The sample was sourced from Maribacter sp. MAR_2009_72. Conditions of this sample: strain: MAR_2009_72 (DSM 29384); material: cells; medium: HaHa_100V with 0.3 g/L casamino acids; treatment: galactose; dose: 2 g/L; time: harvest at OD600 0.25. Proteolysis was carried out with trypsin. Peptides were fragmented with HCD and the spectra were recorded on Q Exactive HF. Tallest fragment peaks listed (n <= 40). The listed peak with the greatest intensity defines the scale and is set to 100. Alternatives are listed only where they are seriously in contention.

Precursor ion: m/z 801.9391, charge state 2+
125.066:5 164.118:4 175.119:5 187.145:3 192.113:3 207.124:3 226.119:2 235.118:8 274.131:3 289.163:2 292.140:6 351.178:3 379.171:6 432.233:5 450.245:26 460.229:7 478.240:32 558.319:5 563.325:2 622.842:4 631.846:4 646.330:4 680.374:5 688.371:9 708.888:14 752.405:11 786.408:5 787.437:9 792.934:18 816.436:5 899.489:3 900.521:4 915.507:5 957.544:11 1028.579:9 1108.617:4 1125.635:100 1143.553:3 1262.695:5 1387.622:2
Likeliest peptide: VSGPHPAGLVGTQINR
Estimated confidence: 99%
Mods: none | Formula: C69H115N23O21 | Calculated monoisotopic mass: 1601.8638 Da | Matched intensity: 88% | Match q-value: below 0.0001 | Residues the ladder does not order: G11-I14
Marked peaks: 175.119 [y1], 207.124 [internal PH-CO], 226.119 [b3-H2O], 235.118 [internal PH], 289.163 [y2], 292.140 [internal GPH], 379.171 [internal SGPH], 450.245 [a5], 460.229 [b5-H2O], 478.240 [b5], 563.325 [y11++], 622.842 [y12-H2O++], 631.846 [y12++], 646.330 [b7], 680.374 [y13++], 688.371 [y6], 708.888 [y14++], 752.405 [y15++], 787.437 [y7], 792.934 [parent-H2O++], 816.436 [b9], 900.521 [y8], 915.507 [b10], 957.544 [y9], 1028.579 [y10], 1108.617 [y11-NH3], 1125.635 [y11], 1262.695 [y12]